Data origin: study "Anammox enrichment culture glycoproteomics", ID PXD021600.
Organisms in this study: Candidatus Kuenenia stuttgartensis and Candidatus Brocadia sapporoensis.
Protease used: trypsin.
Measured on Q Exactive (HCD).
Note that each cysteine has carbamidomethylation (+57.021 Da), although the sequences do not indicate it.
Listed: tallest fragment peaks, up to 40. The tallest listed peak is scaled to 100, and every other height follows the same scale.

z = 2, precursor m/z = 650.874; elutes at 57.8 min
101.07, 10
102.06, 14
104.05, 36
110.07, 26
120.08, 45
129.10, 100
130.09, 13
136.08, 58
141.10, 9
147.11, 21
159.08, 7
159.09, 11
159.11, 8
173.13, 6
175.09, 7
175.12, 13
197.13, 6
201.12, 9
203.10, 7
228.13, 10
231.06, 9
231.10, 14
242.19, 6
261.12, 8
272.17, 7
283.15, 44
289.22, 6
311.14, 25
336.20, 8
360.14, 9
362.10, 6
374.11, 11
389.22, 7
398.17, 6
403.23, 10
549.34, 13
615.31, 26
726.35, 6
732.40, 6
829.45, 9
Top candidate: LKDEEIVDLVK (confidence 60%); alternatively anything else (confidence 40%)
Precursor neutral mass: 1299.733 Da
Peaks accounted for: y1+ = 147.11 | b2+ = 242.19 | y1-H2O+ = 129.10 | y1-NH3+ = 130.09 | immonium E = 102.06